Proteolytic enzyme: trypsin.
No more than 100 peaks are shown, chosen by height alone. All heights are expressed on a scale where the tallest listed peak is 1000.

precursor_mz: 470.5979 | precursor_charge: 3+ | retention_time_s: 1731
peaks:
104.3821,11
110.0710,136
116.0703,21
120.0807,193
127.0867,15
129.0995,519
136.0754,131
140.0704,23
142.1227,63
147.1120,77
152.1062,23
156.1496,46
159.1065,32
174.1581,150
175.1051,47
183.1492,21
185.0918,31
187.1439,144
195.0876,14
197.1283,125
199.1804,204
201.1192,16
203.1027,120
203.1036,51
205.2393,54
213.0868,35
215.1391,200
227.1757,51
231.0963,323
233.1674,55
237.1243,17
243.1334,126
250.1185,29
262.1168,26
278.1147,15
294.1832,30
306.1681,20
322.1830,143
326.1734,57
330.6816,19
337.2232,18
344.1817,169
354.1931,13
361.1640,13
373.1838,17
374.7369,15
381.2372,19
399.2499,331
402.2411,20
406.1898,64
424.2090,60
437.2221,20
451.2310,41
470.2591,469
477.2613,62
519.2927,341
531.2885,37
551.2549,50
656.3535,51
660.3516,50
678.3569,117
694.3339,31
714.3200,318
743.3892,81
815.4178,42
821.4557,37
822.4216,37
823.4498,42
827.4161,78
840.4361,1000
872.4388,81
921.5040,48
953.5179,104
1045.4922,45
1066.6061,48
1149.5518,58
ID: ITELLPSHPQFK
Confidence: 0.99
Calculated monoisotopic mass: 1408.7715 Da
Mass error: +0.3 ppm
Explained intensity: 51%
Cleavages seen: 9 of 11
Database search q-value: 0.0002
Order not shown by the fragments: I1-T2, P9-Q10
Annotated peaks:
110.0710  imm H
120.0807  imm F
147.1120  y1
185.0918  internal-PS
187.1439  a2
197.1283  b2-H2O
199.1804  internal-LL-CO
203.1027  internal-TE-CO
213.0868  internal-TE-H2O
215.1391  b2
227.1757  internal-LL
231.0963  internal-TE
243.1334  internal-EL
294.1832  y2
326.1734  b3-H2O
344.1817  b3
477.2613  y8 2+
519.2927  y4
656.3535  y5
694.3339  internal-PSHPQF
743.3892  y6
822.4216  y7-H2O
840.4361  y7
953.5179  y8
1066.6061  y9